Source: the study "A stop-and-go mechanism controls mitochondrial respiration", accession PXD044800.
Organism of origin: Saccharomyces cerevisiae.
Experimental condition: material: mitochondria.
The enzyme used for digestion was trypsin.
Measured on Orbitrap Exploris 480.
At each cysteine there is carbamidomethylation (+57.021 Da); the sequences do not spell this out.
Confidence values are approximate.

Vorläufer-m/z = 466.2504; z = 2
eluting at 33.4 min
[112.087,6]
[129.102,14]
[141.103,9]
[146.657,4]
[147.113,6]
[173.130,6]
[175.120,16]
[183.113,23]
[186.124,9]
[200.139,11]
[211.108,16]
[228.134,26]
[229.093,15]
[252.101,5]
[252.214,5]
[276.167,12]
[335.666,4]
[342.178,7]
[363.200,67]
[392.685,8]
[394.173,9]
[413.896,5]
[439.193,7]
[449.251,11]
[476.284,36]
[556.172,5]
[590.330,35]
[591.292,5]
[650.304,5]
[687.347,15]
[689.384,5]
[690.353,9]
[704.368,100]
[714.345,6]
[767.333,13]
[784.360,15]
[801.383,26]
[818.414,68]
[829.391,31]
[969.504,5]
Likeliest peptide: LNNNISTR
Estimated confidence: very high
Elemental formula: C37H66N14O14
Error: -2.2 ppm
Explained intensity: 68%
Bonds covered: 7 of 7
Protein: Protein PET111, mitochondrial (PET111, P08468)
Position in protein: 364-371
Species: Saccharomyces cerevisiae
Order taken from the database: none
Fragment assignments: imm. R-NH3 at 112.087, y1 at 175.120, a2 at 200.139, b2-NH3 at 211.108, b2 at 228.134, internal NN at 229.093, y2 at 276.167, b3 at 342.178, y3 at 363.200, b4-NH3 at 439.193, y4 at 476.284, y5 at 590.330, y6-NH3 at 687.347, y6 at 704.368, y7-NH3 at 801.383, y7 at 818.414